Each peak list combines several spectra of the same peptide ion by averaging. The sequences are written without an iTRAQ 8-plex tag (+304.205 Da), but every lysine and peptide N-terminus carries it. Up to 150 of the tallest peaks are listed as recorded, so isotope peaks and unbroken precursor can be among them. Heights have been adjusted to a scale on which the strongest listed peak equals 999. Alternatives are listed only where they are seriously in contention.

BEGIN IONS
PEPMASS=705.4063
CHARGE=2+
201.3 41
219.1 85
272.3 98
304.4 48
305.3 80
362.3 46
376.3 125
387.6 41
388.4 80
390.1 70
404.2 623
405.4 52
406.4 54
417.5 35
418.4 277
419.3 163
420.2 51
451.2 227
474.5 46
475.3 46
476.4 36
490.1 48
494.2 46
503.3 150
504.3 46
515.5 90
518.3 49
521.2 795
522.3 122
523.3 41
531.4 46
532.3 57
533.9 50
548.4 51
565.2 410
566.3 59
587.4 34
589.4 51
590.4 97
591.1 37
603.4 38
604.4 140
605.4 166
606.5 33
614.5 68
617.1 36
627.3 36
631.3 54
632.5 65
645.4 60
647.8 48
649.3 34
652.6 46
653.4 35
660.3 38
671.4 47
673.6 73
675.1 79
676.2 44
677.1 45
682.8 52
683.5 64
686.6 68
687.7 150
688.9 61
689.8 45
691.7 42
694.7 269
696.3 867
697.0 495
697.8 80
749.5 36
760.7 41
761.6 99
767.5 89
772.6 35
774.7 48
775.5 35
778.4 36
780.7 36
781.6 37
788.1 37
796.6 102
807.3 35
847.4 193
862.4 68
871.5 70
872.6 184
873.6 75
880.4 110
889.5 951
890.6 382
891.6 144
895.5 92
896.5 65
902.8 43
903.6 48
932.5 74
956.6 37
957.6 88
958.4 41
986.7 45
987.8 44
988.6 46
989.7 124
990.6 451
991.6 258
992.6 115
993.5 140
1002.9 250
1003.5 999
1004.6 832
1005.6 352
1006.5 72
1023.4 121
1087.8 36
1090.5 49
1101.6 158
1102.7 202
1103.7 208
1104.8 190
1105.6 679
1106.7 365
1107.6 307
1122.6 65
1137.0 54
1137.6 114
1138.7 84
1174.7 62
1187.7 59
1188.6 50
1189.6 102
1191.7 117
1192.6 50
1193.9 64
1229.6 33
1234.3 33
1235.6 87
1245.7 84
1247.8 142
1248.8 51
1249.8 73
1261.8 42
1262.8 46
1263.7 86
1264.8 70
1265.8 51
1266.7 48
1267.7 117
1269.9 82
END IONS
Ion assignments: 515.5 -> y4; 614.5 -> y5; 761.6 -> y6; 889.5 -> y7; 1004.6 -> y8; 406.4 -> b1; 521.2 -> b2; 649.3 -> b3; 796.6 -> b4; 895.5 -> b5; 1023.4 -> b6; 1122.6 -> b7; 1235.6 -> b8; 503.3 -> b2-H2O; 631.3 -> b3-H2O; 778.4 -> b4-H2O; 1105.6 -> b7-NH3; 696.3 -> precursor-H2O++; 504.3 -> b2-H2O isotope; 522.3 -> b2 isotope; 890.6 -> y7 isotope; 896.5 -> b5 isotope; 1005.6 -> y8 isotope; 1106.7 -> b7-NH3 isotope
Best candidate: TDQFVQVLR
Est. probability: 0.99
Lower-ranked matches: none in contention
Theoretical neutral mass: 1408.7981 Da
Intensity explained: 34%
Cleavages seen: 8 of 8

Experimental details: The material is from Arabidopsis thaliana. For these spectra the fragmentation method was CID. Expect fragment mass errors of up to 0.5 m/z.